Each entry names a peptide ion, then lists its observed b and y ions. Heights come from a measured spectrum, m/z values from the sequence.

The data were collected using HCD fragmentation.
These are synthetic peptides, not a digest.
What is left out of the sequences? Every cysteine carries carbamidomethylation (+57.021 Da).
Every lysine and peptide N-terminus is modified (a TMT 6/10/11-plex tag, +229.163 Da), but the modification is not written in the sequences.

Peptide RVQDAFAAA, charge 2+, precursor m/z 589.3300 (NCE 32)
161.0921 (17) (y2)
232.1292 (3) (y3)
364.7163 (43) (b4(2+))
386.2713 (2) (b1)
400.2348 (17) (b5(2+))
473.7690 (49) (b6(2+))
509.2876 (100) (b7(2+))
544.8062 (66) (b8(2+))
728.4252 (6) (b4)
799.4623 (6) (b5)
946.5308 (9) (b6)
1017.5679 (10) (b7)

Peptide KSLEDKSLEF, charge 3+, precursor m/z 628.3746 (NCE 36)
166.0863 (11) (y1)
294.2177 (10) (b1(2+))
295.1288 (2) (y2)
337.7337 (17) (b2(2+))
394.2757 (15) (b3(2+))
458.7970 (24) (b4(2+))
516.3105 (100) (b5(2+))
587.4281 (8) (b1)
674.4601 (3) (b2)
694.9395 (11) (b6(2+))
738.4554 (13) (b7(2+))
787.5442 (3) (b3)
794.9975 (8) (b8(2+))
852.5028 (48) (y5)
859.5188 (8) (b9(2+))
916.5868 (7) (b4)
967.5298 (15) (y6)
1031.6138 (21) (b5)
1096.5724 (16) (y7)
1209.6565 (6) (y8)
1296.6885 (14) (y9)

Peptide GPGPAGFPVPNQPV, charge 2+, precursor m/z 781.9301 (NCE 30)
118.0863 (3) (y1)
215.1390 (71) (y2)
287.1917 (2) (b1)
343.1976 (6) (y3)
441.2659 (3) (b3)
554.2933 (38) (y5)
609.3558 (7) (b5)
666.3773 (12) (b6)
750.4145 (4) (y7)
813.4457 (51) (b7)
910.4984 (6) (b8)
1009.5668 (100) (b9)
1220.6625 (6) (b11)
1348.7211 (16) (b12)

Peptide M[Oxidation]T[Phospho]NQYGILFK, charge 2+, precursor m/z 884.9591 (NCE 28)
376.2757 (94) (y1)
377.2056 (33) (b1)
523.3442 (72) (y2)
558.2196 (39) (b2)
636.4282 (75) (y3)
672.2626 (12) (b3)
749.5123 (13) (y4)
800.3211 (24) (b4)
806.5338 (68) (y5)
963.3845 (20) (b5)
969.5970 (45) (y6)
1020.4059 (5) (b6)
1097.6556 (20) (y7)
1133.4900 (14) (b7)
1211.6986 (100) (y8)
1246.5741 (11) (b8)
1392.7125 (4) (y9)
1393.6425 (8) (b9)